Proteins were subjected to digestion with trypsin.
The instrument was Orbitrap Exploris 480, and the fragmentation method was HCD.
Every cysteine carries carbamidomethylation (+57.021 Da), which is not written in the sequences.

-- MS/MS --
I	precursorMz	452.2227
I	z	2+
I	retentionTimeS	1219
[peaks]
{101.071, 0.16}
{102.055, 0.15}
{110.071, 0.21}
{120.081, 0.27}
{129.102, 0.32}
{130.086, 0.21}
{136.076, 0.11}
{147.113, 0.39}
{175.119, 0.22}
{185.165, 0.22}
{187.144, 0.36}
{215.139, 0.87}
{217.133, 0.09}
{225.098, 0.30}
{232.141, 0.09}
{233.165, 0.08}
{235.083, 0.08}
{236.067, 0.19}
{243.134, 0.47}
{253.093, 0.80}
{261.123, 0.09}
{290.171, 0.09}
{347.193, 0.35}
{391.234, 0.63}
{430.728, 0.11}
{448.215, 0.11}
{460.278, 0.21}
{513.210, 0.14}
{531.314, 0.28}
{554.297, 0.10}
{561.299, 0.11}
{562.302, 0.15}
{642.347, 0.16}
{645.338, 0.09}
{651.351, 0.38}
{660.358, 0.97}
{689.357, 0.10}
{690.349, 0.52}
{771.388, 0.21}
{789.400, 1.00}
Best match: DHPYPFK [98%]
Modified residues: none | Theoretical neutral mass: 902.4287 Da | Precursor error: +2.4 ppm | Bonds covered: 4 of 6 | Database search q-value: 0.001 | Measured neutral mass: 902.431 Da | Termini: one end was not made by the enzyme
Annotated peaks: 147.113 y1; 391.234 y3; 554.297 y4; 651.351 y5; 253.093 b2; 513.210 b4; 129.102 y1-18; 130.086 y1-17; 771.388 y6-17; 235.083 b2-18; 225.098 a2; 110.071 Imm-H; 120.081 Imm-F; 136.076 Imm-Y